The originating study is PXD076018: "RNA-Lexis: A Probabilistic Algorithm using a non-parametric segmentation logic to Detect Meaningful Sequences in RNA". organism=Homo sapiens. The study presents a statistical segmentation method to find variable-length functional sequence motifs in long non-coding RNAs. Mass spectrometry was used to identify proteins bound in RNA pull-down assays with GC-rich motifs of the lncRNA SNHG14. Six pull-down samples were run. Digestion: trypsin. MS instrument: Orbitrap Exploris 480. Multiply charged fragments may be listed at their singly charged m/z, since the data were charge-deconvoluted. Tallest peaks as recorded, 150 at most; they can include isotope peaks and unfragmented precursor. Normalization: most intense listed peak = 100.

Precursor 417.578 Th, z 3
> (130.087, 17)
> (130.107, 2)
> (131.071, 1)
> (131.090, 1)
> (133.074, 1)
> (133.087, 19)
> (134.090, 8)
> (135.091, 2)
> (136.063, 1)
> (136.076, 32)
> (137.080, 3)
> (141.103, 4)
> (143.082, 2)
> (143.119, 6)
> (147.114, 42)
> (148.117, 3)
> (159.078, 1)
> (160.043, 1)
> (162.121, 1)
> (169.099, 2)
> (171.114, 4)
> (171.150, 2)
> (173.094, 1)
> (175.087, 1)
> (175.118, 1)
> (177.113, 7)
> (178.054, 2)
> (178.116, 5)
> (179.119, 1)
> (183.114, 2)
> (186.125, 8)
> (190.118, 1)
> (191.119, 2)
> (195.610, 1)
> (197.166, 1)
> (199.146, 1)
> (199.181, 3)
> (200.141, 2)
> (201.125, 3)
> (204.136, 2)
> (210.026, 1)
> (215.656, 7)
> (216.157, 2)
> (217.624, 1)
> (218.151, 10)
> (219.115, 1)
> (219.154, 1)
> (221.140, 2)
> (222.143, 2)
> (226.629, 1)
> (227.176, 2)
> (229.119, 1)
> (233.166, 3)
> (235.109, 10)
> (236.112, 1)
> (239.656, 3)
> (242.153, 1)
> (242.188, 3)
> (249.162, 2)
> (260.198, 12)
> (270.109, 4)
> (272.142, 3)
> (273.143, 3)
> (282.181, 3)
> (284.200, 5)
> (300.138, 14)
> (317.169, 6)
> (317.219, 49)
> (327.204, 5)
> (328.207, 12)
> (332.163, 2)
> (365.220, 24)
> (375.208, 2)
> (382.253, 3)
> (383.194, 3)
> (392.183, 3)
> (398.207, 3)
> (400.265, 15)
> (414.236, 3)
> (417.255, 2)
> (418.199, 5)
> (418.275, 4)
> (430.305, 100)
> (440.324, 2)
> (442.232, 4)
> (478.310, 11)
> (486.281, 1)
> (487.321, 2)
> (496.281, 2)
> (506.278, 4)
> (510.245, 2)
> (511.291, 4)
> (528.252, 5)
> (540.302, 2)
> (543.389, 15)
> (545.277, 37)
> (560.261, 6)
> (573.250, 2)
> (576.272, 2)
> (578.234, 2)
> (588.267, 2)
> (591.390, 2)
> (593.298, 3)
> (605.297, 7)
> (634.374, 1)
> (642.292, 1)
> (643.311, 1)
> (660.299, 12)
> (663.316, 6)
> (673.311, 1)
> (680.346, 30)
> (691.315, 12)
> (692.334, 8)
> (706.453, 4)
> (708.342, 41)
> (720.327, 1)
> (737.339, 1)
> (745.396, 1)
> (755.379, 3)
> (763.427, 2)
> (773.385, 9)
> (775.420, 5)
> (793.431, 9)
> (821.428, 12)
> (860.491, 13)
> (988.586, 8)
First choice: (+57.02)-MKLDYILGLK (low, 50%) / MK(+57.02)LDYILGLK (very low, 15%) / another sequence or form (very low, 35%)
The fragments leave the site open.
Marked peaks for the first candidate:
y1-NH3: 130.087
y1-NH3 M+1: 131.090
immonium Y: 136.076
immonium Y M+1: 137.080
internal LG-CO: 143.119
y1: 147.114
y1 M+1: 148.117
internal LG: 171.114
internal IL-CO: 199.181
internal LD-CO: 201.125
y4++: 215.656
y4++ M+1: 216.157
internal IL: 227.176
internal LD: 229.119
y2-H2O: 242.188
y2: 260.198
b4++: 273.143
internal ILG: 284.200
b2-NH3: 300.138
b2: 317.169
y3: 317.219
internal LDY: 392.183
y4: 430.305
b4-NH3: 528.252
y5: 543.389
b4: 545.277
a5: 680.346
b5-NH3: 691.315
y6: 706.453
b5: 708.342
a6: 793.431
b6: 821.428